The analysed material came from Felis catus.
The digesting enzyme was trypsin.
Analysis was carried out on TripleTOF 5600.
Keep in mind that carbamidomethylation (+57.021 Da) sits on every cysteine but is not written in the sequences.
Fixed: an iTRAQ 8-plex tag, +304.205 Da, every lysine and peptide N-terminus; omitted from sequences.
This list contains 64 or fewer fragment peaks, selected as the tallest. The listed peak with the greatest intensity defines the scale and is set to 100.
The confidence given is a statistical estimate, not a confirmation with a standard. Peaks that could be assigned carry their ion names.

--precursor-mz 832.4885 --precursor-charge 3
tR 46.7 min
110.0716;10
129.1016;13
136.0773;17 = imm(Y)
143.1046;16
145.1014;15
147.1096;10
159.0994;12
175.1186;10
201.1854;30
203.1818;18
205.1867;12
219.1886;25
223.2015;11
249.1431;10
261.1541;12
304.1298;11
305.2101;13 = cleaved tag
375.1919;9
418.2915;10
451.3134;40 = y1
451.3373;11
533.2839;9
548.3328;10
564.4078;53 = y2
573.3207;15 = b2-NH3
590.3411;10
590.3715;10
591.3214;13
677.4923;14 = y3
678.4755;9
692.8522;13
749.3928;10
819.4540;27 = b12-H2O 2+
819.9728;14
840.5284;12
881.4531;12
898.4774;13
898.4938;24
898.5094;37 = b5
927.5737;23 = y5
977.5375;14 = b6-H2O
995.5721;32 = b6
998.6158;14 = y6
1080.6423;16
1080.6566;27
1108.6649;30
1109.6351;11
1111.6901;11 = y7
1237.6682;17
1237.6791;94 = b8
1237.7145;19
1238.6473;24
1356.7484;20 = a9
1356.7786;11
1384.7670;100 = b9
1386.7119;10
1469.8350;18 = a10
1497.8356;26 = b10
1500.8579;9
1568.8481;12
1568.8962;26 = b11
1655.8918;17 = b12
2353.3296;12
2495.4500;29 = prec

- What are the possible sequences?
  ERPPNPIEFLASYLLK
Confidence: 99%
Lower-ranked matches: none in contention